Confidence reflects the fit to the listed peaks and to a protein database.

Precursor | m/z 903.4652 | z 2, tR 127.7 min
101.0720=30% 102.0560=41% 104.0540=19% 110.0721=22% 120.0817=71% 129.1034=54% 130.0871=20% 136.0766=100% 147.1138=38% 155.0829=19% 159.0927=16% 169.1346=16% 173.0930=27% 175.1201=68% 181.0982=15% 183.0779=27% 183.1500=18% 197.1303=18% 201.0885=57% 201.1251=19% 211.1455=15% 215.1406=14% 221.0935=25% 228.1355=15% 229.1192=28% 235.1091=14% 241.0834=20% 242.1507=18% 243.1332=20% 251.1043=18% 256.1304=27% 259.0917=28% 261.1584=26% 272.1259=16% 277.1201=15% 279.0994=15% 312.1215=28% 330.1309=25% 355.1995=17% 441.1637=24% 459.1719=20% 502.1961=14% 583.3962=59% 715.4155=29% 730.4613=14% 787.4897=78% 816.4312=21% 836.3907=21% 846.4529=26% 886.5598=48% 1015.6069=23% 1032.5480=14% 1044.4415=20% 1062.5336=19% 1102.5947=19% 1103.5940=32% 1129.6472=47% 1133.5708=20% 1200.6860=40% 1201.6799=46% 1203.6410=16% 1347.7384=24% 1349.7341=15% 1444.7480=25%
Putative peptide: EAEEFANEVGFPVLVR
Reliability: confident
Competing matches: n/a
Calculated mass: 1804.8996 Da | Bonds covered: 11 of 15 | Measured neutral mass: 1804.916 Da | Order not shown by the fragments: E1-A2, P12-V15
Interpreted peaks:
m/z 102.0560: a1
m/z 120.0817: immonium F
m/z 169.1346: int. PV-CO
m/z 173.0930: a2
m/z 175.1201: y1
m/z 183.0779: b2-H2O
m/z 197.1303: int. PV
m/z 201.0885: b2
m/z 201.1251: int. EV-CO
m/z 229.1192: int. EV
m/z 241.0834: int. EE-H2O
m/z 259.0917: int. EE
m/z 277.1201: int. EF
m/z 312.1215: b3-H2O
m/z 330.1309: b3
m/z 441.1637: b4-H2O
m/z 459.1719: b4
m/z 583.3962: y5
m/z 730.4613: y6
m/z 787.4897: y7
m/z 886.5598: y8
m/z 1015.6069: y9
m/z 1129.6472: y10
m/z 1200.6860: y11
m/z 1201.6799: y11 M+1
m/z 1347.7384: y12

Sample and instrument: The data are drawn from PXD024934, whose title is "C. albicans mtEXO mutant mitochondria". The sample was sourced from Candida albicans. Sample conditions: material: isolated mitochondria; extract: FASP trypsin digest. Digestion of the proteins employed trypsin. Fragmentation: HCD; instrument: LTQ Orbitrap Elite.